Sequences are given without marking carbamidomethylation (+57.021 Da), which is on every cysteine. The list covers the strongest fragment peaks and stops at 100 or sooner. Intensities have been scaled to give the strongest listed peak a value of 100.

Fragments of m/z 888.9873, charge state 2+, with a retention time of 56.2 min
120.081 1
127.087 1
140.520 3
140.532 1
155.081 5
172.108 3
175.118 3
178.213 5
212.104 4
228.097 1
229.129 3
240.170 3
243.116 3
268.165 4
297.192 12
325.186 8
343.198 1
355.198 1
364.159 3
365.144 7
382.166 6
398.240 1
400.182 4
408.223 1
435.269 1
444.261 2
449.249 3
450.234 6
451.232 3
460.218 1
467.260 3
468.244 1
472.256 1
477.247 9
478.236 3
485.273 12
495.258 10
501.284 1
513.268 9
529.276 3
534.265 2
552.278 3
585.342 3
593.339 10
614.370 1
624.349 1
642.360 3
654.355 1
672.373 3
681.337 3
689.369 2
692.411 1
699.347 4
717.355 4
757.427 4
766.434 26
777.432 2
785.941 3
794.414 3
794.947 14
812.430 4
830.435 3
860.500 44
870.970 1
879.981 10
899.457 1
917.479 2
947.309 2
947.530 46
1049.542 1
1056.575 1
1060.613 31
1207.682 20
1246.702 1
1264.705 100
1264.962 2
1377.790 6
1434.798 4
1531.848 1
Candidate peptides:
#1 STGPGIGFLSPAVGTLFR, probability 0.99
Modifications: none | Share of listed intensity explained: 79% | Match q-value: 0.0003 | Precursor neutral mass: 1775.960 Da | Cleavage: one end was not made by the enzyme | Residues whose order the peaks leave open: S1-T2, P11-A12, G14-T15, L16-F17
Labelled peaks:
120.081	Imm-F
127.087	GP-CO internal
155.081	GP internal
175.118	y1
212.104	GPG internal
228.097	b3-H2O
268.165	PGI internal
325.186	GPGI internal
355.198	SPAV internal
382.166	b5-H2O
400.182	b5
435.269	y3
472.256	PGIGF internal
485.273	a6
495.258	b6-H2O
513.268	b6
552.278	b7-H2O
585.342	PGIGFL internal
593.339	y5
624.349	y12-NH3 2+
689.369	a8
692.411	y6
699.347	b8-H2O
717.355	b8
757.427	y15-H2O 2+
766.434	y15 2+
785.941	y16-H2O 2+
794.947	y16 2+
812.430	b9-H2O
830.435	b9
860.500	y8
879.981	parent-H2O 2+
899.457	b10-H2O
917.479	b10
947.530	y9
1060.613	y10
1207.682	y11
1246.702	y12-H2O
1264.705	y12
1377.790	y13
1434.798	y14
1531.848	y15

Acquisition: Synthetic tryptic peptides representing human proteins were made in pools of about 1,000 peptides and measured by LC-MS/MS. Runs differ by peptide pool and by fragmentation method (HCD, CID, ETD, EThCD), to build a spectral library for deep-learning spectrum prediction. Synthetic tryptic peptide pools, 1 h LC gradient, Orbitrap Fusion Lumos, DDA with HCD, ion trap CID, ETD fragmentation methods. Recorded for this sample: run type: standard; material: synthetic tryptic peptide pool. Fragmentation mode: HCD. The sample consists of synthetic peptides.